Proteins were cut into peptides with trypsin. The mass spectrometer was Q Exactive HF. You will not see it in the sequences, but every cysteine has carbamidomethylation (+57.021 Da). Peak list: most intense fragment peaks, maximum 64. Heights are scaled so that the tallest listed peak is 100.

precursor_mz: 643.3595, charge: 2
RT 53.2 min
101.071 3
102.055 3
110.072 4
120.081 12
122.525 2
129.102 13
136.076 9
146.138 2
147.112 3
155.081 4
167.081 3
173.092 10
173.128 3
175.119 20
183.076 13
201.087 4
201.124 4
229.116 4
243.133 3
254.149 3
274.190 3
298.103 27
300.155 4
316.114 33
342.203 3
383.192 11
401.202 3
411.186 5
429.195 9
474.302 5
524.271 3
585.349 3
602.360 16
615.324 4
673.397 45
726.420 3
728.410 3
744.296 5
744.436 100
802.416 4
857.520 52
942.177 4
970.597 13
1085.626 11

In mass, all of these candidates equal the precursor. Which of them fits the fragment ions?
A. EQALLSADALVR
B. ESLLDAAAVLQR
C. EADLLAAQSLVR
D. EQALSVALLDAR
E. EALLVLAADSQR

C

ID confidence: 99%
Fragment assignments: [(101.071, "Imm-Q"), (102.055, "a1+"), (173.092, "a2+"), (173.128, "int(SL-CO)"), (175.119, "y1+"), (183.076, "b2-H2O+"), (201.087, "b2+"), (201.124, "int(SL)"), (229.116, "int(DL)"), (274.190, "y2+"), (298.103, "b3-H2O+"), (300.155, "int(ADL)"), (316.114, "b3+"), (342.203, "int(DLL)"), (401.202, "a4+"), (411.186, "b4-H2O+"), (429.195, "b4+"), (474.302, "y4+"), (524.271, "b5-H2O+"), (602.360, "y5+"), (673.397, "y6+"), (726.420, "y7-H2O+"), (744.436, "y7+"), (857.520, "y8+"), (970.597, "y9+"), (1085.626, "y10+")]